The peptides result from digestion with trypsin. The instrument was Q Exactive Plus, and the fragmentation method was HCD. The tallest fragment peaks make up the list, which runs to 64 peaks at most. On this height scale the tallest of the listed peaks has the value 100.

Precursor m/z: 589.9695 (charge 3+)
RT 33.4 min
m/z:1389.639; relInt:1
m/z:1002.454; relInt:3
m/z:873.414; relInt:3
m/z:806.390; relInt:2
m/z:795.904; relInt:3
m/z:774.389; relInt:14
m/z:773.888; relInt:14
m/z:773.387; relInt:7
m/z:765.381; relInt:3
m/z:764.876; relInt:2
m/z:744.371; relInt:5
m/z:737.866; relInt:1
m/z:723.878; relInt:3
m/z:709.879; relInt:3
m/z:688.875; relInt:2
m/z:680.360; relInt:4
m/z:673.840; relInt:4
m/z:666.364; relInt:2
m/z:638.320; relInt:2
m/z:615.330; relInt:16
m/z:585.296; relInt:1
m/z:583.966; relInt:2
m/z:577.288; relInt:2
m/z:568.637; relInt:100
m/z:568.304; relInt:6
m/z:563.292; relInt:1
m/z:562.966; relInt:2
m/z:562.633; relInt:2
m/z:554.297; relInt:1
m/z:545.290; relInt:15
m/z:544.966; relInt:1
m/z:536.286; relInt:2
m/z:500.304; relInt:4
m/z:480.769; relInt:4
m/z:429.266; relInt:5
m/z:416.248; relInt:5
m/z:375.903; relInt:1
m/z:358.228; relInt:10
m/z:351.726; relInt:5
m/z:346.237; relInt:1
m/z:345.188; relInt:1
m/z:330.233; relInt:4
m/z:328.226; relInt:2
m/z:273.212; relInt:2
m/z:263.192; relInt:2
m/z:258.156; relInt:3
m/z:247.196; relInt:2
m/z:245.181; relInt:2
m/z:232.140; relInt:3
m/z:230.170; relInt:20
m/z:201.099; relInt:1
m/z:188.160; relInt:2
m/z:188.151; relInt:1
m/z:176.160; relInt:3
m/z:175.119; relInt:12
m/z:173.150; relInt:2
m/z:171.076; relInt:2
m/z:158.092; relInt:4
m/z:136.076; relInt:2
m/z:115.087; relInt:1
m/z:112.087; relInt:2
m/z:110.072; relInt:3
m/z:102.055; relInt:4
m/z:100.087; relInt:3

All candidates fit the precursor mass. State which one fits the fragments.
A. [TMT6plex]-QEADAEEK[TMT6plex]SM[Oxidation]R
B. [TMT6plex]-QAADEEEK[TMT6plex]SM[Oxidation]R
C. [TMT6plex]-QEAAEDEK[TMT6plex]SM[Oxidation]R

B ([TMT6plex]-QAADEEEK[TMT6plex]SM[Oxidation]R). Matching the b and y ions to the spectrum gives 7 for A, 11 for B and 6 for C.

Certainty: near certain
Fragment matches: 175.119 -> y1 | 577.288 -> y7++ | 358.228 -> b1 | 429.266 -> b2 | 500.304 -> b3 | 615.330 -> b4 | 744.371 -> b5 | 873.414 -> b6 | 1002.454 -> b7 | 680.360 -> b8++ | 723.878 -> b9++ | 158.092 -> y1-NH3 | 258.156 -> y2-CH4SO | 345.188 -> y3-CH4SO | 545.290 -> y7-CH4SO++ | 330.233 -> a1 | 568.637 -> p-CH4SO+++ | 583.966 -> p-H2O+++ | 102.055 -> imm E | 112.087 -> imm R-NH3 | 230.170 -> tag ion